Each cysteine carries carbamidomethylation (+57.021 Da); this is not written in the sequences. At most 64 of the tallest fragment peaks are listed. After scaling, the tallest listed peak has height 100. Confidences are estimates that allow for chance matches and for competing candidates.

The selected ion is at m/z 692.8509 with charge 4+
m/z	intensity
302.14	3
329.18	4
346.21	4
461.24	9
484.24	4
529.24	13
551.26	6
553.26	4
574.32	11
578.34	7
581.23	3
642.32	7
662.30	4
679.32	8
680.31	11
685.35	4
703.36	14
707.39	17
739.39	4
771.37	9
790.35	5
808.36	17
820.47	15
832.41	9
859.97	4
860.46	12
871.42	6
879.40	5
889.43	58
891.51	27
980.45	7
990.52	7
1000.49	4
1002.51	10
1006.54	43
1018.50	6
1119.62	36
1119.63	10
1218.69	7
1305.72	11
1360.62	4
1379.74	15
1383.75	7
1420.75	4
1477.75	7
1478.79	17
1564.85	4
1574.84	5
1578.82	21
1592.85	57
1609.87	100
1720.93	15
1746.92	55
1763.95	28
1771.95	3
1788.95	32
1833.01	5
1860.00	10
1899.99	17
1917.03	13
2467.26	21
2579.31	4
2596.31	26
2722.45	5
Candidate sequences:
1) TAEGGAEHVQPITGDSVLDALEQFRK, probability 50%
2) TAEGGAEHVQPITGDSVLDAIEQFRK, probability 50%
I/L variants: identical fragment masses.
Measured neutral mass: 2767.374 Da
Ion assignments under the best match: b(3) at 302.14; internal PITGD at 484.24; y(4) at 578.34; y(5) at 707.39; y(13) 2+ at 739.39; y(6) at 820.47; y(7) at 891.51; b(10) at 980.45; y(8) at 1006.54; y(9) at 1119.62; y(10) at 1218.69; y(11) at 1305.72; y(12) at 1420.75; y(14) at 1578.82; y(16)-NH3 at 1771.95; y(16) at 1788.95; y(17)-NH3 at 1899.99; y(17) at 1917.03; y(23) at 2467.26; y(24)-NH3 at 2579.31; y(24) at 2596.31

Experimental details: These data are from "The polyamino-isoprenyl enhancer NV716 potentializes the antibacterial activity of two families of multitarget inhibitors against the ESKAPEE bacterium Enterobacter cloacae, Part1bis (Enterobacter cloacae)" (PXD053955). Organism(s): Enterobacter cloacae. The sample: strain: ATCC 23355; material: cell lysate; extract: streptavidin enrichment of click-labelled proteins. Enzymatic digestion was performed using trypsin. Instrument used: Q Exactive Plus. Note that fragments of known charge are reported as if singly charged.